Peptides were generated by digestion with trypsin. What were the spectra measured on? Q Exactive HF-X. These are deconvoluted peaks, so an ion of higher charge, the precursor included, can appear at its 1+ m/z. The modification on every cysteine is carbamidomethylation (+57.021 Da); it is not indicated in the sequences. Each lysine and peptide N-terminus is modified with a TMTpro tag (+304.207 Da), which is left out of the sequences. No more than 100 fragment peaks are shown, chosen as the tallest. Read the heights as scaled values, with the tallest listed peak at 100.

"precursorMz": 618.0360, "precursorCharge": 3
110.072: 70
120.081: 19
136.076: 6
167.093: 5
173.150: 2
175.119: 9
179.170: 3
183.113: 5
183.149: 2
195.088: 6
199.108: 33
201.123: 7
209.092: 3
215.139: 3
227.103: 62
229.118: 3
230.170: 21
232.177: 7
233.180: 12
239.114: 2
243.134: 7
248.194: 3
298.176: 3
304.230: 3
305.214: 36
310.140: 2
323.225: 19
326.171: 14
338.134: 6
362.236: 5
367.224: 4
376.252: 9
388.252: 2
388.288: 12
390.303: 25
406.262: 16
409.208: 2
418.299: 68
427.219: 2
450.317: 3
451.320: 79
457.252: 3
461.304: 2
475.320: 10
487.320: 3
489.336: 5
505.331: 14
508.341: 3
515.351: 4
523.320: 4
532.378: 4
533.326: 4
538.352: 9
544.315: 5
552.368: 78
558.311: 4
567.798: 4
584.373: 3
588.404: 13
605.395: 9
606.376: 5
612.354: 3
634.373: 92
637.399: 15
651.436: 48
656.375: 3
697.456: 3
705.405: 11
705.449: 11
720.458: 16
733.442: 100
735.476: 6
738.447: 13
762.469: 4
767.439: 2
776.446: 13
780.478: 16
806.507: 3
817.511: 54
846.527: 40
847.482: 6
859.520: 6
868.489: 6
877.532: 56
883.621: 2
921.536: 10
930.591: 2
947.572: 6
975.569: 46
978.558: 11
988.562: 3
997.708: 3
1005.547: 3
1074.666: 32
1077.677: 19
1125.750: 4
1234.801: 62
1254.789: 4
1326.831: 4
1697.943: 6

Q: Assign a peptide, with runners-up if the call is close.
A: TVEVLEPEVTK - firm

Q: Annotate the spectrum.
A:
305.21  whole tag
326.17  int PEV
406.26  b1
427.22  int PEVT
451.32  y1
487.32  b2-H2O
505.33  b2
552.37  y2
606.38  a3
612.35  p-NH3^3
634.37  b3
651.44  y3
705.45  a4
733.44  b4
762.47  y4-H2O
780.48  y4
846.53  b5
859.52  y5-H2O
877.53  y5
947.57  a6
975.57  b6
988.56  y6-H2O

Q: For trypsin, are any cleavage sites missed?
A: There are none.

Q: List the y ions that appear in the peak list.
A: y1, y2, y3, y4 and y5.

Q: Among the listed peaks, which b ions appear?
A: b1, b2, b3, b4, b5 and b6.